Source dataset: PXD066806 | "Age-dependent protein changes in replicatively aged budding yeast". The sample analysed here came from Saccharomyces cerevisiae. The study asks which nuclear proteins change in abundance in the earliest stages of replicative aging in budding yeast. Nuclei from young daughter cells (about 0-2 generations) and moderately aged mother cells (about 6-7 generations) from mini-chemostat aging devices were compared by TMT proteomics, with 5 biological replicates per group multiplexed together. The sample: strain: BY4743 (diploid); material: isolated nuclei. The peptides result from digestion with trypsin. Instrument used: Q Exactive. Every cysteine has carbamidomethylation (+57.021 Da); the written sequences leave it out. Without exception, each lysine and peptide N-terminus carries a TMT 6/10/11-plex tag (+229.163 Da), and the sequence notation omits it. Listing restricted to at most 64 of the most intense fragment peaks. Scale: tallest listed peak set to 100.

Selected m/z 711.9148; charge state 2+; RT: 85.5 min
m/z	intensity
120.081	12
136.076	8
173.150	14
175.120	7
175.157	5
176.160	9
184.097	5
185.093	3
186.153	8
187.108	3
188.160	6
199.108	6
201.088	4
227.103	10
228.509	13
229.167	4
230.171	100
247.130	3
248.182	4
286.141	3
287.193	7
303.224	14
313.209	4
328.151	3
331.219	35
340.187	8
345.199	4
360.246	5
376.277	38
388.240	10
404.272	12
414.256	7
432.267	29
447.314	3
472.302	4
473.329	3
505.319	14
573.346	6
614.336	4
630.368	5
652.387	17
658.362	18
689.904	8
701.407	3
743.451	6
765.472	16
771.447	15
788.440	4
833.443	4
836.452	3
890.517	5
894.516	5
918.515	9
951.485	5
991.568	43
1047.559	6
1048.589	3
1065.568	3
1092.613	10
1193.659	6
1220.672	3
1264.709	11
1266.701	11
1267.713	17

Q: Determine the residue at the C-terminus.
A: Residue: lysine (K).

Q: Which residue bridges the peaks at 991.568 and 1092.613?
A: A gap of 101.045 fits threonine (T), residue mass 101.048.

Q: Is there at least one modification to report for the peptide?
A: No, nothing to report.

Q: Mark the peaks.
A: imm F at 120.081, int(TP) at 199.108, int(PE) at 227.103, tag ion at 230.171, a1 at 303.224, int(TPE) at 328.151, b1 at 331.219, int(PEL) at 340.187, y1 at 376.277, a2 at 404.272, b2-H2O at 414.256, b2 at 432.267, y2 at 505.319, a4 at 630.368, y3 at 652.387, b4 at 658.362, a5 at 743.451, y4 at 765.472, b5 at 771.447, a6 at 890.517, y5 at 894.516, b6 at 918.515, y6 at 991.568, b7 at 1047.559, y7 at 1092.613

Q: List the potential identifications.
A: TTPELFEK
Est. probability: 0.99